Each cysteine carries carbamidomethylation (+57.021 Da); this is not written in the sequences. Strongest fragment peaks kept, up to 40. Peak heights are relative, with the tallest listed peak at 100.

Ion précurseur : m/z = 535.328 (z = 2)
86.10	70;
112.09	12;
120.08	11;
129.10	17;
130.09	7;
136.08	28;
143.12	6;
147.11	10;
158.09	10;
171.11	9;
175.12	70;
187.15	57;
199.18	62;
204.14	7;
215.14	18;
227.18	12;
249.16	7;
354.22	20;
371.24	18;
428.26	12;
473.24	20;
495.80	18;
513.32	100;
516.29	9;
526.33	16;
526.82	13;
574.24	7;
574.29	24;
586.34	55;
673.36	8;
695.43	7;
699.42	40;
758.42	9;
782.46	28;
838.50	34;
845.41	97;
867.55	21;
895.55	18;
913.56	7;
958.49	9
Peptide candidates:
  TIRLPNSLR (secure, 99%)
Calculated monoisotopic mass: 1068.6404 Da; Matched intensity: 52%; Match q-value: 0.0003; Measured neutral mass: 1068.641 Da; Stretches of unproven order: T1-I2, P5-N6
Fragment matches:
  175.12 y1
  586.34 y5
  699.42 y6
  428.26 y7++
  215.14 b2
  371.24 b3
  695.43 b6
  782.46 b7
  895.55 b8
  158.09 y1-NH3
  838.50 y7-NH3
  354.22 b3-NH3
  187.15 a2
  867.55 a8
  526.33 p-H2O++
  526.82 p-NH3++
  86.10 immonium L/I
  112.09 immonium R-NH3
Probable second peptide in the scan: LIGDVTGPDGK [z=2] - y1 147.11, y2 204.14, b2 227.18, y5 473.24, y6 574.29, y7 673.36, y9 845.41, y10 958.49

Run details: Sample species: Prevotella intermedia ATCC 25611 = DSM 20706. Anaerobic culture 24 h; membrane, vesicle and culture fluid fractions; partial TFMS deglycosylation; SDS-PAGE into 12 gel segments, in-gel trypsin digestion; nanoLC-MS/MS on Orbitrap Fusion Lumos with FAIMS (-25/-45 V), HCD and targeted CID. Recorded for this sample: strain: ATCC 25611; medium: brain-heart infusion and tryptic soy broth with hemin, vitamin K and cysteine; time: 24 h growth. enzyme=trypsin. Instrument for these spectra: Orbitrap Fusion Lumos.